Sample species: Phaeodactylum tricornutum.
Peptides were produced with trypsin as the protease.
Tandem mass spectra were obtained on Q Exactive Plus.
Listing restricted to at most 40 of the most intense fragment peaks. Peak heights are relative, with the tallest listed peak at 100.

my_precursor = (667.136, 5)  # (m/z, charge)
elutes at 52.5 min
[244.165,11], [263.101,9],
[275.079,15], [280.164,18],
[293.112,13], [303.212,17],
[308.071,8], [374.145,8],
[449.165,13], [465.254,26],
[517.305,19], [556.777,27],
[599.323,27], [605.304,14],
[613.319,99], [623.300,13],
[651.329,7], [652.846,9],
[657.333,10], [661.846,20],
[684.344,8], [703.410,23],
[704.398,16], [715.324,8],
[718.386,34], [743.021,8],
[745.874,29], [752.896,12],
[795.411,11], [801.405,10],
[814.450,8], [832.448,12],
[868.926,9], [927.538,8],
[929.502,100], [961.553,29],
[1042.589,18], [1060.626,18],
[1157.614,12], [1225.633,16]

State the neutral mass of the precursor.
A neutral mass of 3330.644 Da follows from (m/z − 1.00728) × 5.

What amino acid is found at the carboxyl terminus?
Lysine, written K.

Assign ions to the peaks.
y2 at 303.212; y4 at 517.305; y6 at 703.410; y7 at 832.448; y8 at 929.502; y8^2 at 465.254; y9 at 1042.589; y10 at 1157.614; y11^2 at 652.846; y13^2 at 745.874; y14^2 at 795.411; y15^2 at 868.926; b11^2 at 556.777; b12 at 1225.633; b12^2 at 613.319; b13^2 at 661.846; b14^2 at 718.386; internal FD at 263.101; internal C[Carbamidomethyl]GG at 275.079; internal C[Carbamidomethyl]M[Oxidation] at 308.071; internal GEFD at 449.165

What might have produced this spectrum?
KLDNAKPC[Carbamidomethyl]GGAIPLC[Carbamidomethyl]M[Oxidation]VGEFDLPESVVDRK
Probability: 99%

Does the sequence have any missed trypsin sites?
Cleavage did not occur after K1 and R29; the total is 2.

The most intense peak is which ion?
The ion at m/z 929.502 is y8, corresponding to the last 8 residues (PESVVDRK), charge 1+.

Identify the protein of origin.
FAD-binding domain-containing protein (PTTT1_LOCUS1494, A0A8J9WYH3), residues 72 to 101.